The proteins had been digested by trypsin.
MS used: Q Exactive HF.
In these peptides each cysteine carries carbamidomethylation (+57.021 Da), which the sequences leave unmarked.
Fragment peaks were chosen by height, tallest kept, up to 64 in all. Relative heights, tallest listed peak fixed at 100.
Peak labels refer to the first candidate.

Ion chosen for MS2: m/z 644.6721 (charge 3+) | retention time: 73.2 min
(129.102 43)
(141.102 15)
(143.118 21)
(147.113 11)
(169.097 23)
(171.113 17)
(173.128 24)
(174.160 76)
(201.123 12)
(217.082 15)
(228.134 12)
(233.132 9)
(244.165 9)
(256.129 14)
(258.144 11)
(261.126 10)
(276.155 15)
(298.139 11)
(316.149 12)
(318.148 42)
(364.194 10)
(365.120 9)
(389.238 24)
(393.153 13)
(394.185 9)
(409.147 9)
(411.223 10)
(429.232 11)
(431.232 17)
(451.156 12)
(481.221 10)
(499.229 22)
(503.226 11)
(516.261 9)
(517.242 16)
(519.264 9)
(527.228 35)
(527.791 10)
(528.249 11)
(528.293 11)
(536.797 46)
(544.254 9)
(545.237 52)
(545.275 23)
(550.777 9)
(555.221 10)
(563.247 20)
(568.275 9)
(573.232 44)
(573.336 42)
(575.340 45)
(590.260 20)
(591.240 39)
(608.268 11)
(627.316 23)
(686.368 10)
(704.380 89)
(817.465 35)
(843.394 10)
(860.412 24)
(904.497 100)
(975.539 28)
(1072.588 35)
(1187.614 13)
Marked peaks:
y1: 147.113
y2: 276.155
y3: 389.238
y5: 575.340
y6: 704.380
y7: 817.465
y8: 904.497
y9: 975.539
y10: 1072.588
y10++: 536.797
y11: 1187.614
b2: 171.113
b3: 318.148
b4: 431.232
b5: 545.275
b8: 860.412
y1-H2O: 129.102
y2-H2O: 258.144
y6-H2O: 686.368
y10-H2O++: 527.791
b5-NH3: 528.249
b6-NH3: 627.316
b8-NH3: 843.394
a2: 143.118
int PA-CO: 141.102
int PA: 169.097
int VT-CO: 173.128
int VT: 201.123
int TD: 217.082
int LN: 228.134
int LM[Oxidation]-CO: 233.132
int PAS: 256.129
int LM[Oxidation]: 261.126
int VTD-H2O: 298.139
int VTD: 316.149
int IESV: 429.232
y10-H2O++ isotope: 528.293
Sequences that fit:
  GLM[Oxidation]LNVTDPASIESVLEK - 99%
Modifications: oxidation on M3
Molecular formula: C83H142N20O30S
Error: +1.2 ppm
Explained intensity: 62%
Bonds covered: 14 of 17
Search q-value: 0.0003
Residues the ladder does not order: G1-L2, V6-T7, S14-V15